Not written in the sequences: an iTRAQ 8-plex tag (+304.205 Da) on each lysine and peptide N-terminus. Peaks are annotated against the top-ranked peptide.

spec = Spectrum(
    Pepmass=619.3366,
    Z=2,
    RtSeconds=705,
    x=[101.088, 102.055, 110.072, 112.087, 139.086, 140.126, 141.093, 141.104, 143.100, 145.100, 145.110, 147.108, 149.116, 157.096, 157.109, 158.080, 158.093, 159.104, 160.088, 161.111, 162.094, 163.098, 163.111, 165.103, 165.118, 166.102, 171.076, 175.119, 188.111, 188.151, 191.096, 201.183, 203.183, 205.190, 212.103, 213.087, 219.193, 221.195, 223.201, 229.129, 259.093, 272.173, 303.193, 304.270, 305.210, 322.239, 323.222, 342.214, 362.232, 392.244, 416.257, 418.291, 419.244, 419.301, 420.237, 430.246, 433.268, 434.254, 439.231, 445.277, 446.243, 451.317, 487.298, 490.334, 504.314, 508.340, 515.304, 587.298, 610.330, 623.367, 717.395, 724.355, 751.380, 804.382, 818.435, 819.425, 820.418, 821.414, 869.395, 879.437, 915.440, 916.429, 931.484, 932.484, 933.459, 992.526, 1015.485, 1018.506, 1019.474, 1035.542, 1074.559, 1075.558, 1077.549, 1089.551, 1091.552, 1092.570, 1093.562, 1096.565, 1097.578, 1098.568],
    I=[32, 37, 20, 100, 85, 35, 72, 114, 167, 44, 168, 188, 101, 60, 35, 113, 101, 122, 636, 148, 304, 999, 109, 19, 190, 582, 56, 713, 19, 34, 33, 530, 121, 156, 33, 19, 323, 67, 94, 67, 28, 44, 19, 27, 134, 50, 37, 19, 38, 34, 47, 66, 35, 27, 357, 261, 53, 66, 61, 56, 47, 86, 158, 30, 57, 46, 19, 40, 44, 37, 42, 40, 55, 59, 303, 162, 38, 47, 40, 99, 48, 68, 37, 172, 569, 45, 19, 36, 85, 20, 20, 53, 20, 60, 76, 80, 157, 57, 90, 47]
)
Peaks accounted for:
y1+ +R	175.119
y4+ +GLA	416.257
y5+ +A	487.298
y7+ +TE	717.395
y8+ +T	818.435
b1+ +D	420.237
b4+ +TTE	751.380
b6+ +AG	879.437
b7+ +L	992.526
y1-H2O+	157.109
y1-NH3+	158.093
y2-NH3+	229.129
y3-NH3+	342.214
a1+	392.244
prec-H2O++	610.330
immonium E	102.055
immonium R-NH3	112.087
cleaved tag	305.210
Rank 1: DTTEAGLAR (prob. 99%)
Modified residues: only the fixed ones
Explained intensity: 21%
Cleavages seen: 7 of 8
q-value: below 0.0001
Residues whose order the peaks leave open: T3-E4

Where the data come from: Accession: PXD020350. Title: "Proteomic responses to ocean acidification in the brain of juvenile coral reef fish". The sample originates from Acanthochromis polyacanthus. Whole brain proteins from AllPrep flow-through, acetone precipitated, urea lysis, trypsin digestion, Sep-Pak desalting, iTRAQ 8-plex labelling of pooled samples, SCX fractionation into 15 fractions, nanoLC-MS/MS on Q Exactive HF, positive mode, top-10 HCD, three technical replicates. Sample conditions: material: whole brain; time: juvenile, 5 weeks old; extract: protein, tryptic peptides, SCX fractionated; mixed channels: control and elevated CO2 (short-term, long-term, inter-generational) for sensitive and tolerant parental phenotypes. Digestion was done with trypsin. The mass spectrometer used for acquisition was Q Exactive HF.